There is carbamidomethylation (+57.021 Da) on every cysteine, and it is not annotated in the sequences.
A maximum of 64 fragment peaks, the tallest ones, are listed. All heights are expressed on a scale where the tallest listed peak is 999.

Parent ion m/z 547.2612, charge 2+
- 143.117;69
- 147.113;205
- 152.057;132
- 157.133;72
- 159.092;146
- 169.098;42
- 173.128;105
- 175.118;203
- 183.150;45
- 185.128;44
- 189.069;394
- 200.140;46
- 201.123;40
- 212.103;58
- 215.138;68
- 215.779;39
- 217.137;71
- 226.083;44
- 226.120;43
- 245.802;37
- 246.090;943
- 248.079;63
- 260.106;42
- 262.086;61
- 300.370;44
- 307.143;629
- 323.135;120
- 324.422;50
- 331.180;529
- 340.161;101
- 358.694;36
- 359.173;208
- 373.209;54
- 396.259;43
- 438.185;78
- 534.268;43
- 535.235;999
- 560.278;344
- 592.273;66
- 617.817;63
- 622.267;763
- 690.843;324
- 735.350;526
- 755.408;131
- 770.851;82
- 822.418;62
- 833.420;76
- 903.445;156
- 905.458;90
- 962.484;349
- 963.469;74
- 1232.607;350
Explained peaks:
y1	147.113
y2	307.143
y3	438.185
y4	535.235
y5	622.267
y6	735.350
y8	905.458
y9	962.484
b2	189.069
b3	246.090
b4	359.173
a4	331.180
int IS-CO	173.128
int IS	201.123
Call: MGGLISPMCK
Conf.: almost certain, 99%
Mods: only the fixed ones
Elemental formula: C45H80N12O13S3
Matched intensity: 62%
Cleavages seen: 9 of 9
Source protein: Cytosolic carboxypeptidase 1 (ccpp-1, O76373)
Species: Caenorhabditis elegans
Precursor neutral mass: 1092.508 Da

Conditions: The specimen is from Caenorhabditis elegans. Recorded for this sample: material: whole worm lysate, RNA bait pulldown; time: gravid adult; medium: NGM plates with E. coli HB101. Digestion protease: trypsin. Instrument: Q Exactive. Fragment m/z values are singly charged equivalents where a charge could be assigned, and as recorded otherwise.